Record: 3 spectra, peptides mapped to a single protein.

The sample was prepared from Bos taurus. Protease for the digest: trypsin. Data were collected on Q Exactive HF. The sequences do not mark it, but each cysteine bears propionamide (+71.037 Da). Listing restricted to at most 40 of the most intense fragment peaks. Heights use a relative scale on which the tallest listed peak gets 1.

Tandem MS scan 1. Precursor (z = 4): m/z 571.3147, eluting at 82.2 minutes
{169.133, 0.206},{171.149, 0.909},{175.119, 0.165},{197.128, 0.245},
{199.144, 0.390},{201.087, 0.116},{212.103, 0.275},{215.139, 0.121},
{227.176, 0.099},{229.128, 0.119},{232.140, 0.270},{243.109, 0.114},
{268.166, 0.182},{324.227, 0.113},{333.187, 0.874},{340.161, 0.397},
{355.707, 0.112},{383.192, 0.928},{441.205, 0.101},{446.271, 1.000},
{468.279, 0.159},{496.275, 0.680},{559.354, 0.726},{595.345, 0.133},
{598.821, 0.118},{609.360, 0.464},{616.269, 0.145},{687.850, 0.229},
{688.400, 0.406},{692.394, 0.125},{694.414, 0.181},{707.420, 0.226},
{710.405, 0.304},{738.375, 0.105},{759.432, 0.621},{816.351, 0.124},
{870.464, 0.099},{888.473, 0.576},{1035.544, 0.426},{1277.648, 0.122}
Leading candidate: VVPVADIITPNQFEAELLTGR, confident
Explained peaks:
446.27 y4
383.19 PVAD internal
171.15 a2
333.19 y3
559.35 y5
496.28 PVADI internal
759.43 y7
888.47 y8
609.36 PVADII internal
1035.54 y9
688.40 y6
340.16 PNQ internal
199.14 b2
212.10 PN internal
232.14 y2
197.13 VP internal
687.85 y12^2+
169.13 VP-CO internal
268.17 PVA internal
694.41 b7
175.12 y1
616.27 PNQFE internal
1277.65 y11
215.14 IT internal
201.09 EA internal
243.11 NQ internal
738.38 y13^2+
227.18 II internal
870.46 y8-H2O

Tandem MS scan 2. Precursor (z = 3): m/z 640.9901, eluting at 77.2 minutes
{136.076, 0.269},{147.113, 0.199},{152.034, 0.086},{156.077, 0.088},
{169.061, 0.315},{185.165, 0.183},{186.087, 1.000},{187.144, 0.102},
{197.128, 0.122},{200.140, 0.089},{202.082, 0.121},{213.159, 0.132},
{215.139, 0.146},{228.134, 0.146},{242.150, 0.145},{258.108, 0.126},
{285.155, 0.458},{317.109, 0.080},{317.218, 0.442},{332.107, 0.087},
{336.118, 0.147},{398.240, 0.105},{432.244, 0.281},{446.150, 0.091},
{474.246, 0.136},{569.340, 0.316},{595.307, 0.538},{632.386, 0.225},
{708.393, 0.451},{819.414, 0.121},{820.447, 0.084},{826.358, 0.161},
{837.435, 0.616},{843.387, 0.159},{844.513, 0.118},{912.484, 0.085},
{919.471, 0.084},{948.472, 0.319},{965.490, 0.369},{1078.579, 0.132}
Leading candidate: GQVLNSDELQELYDGLK, confident
Explained peaks:
186.09 b2
837.44 y7
595.31 y5
285.16 b3
708.39 y6
317.22 y3
965.49 y8
948.47 y8-NH3
169.06 b2-NH3
432.24 y4
136.08 imm. Y
147.11 y1
185.17 VL-CO internal
826.36 b8-NH3
843.39 b8
336.12 YDG internal
228.13 QV internal
242.15 LQ internal
474.25 y8-H2O^2+
1078.58 y9
213.16 VL internal
258.11 QE internal
202.08 NS internal
398.24 b4
446.15 NSDE internal
200.14 QV-CO internal
332.11 SDE internal
317.11 NSD internal

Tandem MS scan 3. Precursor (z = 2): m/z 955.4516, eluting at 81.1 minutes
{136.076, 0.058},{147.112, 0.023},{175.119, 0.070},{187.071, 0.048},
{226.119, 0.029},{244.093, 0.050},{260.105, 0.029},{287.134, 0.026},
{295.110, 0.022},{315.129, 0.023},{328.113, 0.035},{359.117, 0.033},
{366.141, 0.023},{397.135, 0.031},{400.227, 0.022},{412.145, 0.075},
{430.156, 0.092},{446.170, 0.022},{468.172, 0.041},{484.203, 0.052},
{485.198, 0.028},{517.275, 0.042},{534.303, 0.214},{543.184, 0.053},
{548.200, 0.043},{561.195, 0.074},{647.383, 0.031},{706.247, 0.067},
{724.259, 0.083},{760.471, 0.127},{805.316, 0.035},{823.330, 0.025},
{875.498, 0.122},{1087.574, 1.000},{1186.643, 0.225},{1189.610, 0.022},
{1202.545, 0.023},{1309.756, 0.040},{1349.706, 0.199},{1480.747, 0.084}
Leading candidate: DGEGAMYVPDDLLPVYR, confident
Explained peaks:
1087.57 y9
1186.64 y10
534.30 y4
1349.71 y11
760.47 y6
875.50 y7
430.16 b5
1480.75 y12
724.26 b7
412.15 b5-H2O
561.20 b6
175.12 y1
706.25 b7-H2O
136.08 imm. Y
543.18 b6-H2O
244.09 GEG internal
187.07 GE internal
517.28 y4-NH3
328.11 PDD internal
805.32 b8-H2O
359.12 b4
647.38 y5
260.11 GAM internal
823.33 b8
315.13 GEGA internal
295.11 MY internal

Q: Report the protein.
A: Pyridoxal kinase (PDXK, Q0II59).

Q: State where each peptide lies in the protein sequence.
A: GQVLNSDELQELYDGLK (54-70), DGEGAMYVPDDLLPVYR (121-137), VVPVADIITPNQFEAELLTGR (140-160).

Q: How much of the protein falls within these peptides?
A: 55 of 312 residues, which is 18%.